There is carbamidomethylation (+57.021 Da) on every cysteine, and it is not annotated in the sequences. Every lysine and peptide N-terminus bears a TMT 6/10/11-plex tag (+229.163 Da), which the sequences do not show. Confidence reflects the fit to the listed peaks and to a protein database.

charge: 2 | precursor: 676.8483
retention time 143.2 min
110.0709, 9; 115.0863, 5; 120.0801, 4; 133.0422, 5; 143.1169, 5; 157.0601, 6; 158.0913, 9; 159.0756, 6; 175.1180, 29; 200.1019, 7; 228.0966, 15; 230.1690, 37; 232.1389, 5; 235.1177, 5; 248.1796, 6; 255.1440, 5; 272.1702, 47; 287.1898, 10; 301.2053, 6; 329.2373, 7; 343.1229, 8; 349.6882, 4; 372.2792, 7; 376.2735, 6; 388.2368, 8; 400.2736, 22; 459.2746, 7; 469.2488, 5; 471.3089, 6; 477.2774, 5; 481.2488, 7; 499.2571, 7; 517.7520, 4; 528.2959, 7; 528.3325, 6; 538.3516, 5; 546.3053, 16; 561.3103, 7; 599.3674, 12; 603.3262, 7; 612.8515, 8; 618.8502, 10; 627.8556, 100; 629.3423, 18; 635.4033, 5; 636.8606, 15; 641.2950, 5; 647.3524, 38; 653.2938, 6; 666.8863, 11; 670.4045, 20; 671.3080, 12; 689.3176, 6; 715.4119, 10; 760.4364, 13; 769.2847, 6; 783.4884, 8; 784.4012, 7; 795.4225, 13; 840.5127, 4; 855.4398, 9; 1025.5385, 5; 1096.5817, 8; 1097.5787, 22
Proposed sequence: GLAGAALGGGS(+79.97)GR
Probability correct: 99%
Modified residues: phosphorylation on S11 | Chemical formula: C50[13C]4H95N17[15N]O20P | Calculated monoisotopic mass: 1351.6812 Da | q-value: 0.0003 | Taxon: Chlamydomonas reinhardtii | Observed mass: 1351.682 Da
Marked peaks: 175.1180: y1 | 232.1389: y2 | 287.1898: b1 | 400.2736: b2 | 471.3089: b3 | 528.3325: b4 | 599.3674: b5 | 670.4045: b6 | 783.4884: b7 | 840.5127: b8 | 158.0913: y1-NH3 | 784.4012: y10-H3PO4 | 855.4398: y11-H3PO4 | 372.2792: a2 | 627.8556: precursor-H3PO4²⁺ | 200.1019: internal AGA | 230.1690: intact tag

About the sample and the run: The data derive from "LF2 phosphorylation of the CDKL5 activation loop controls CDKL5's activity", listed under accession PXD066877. This one is from Chlamydomonas reinhardtii. Experimental condition: method: TMT 6-plex, Q Exactive Plus. Digestion: trypsin. Precursors were fragmented using HCD.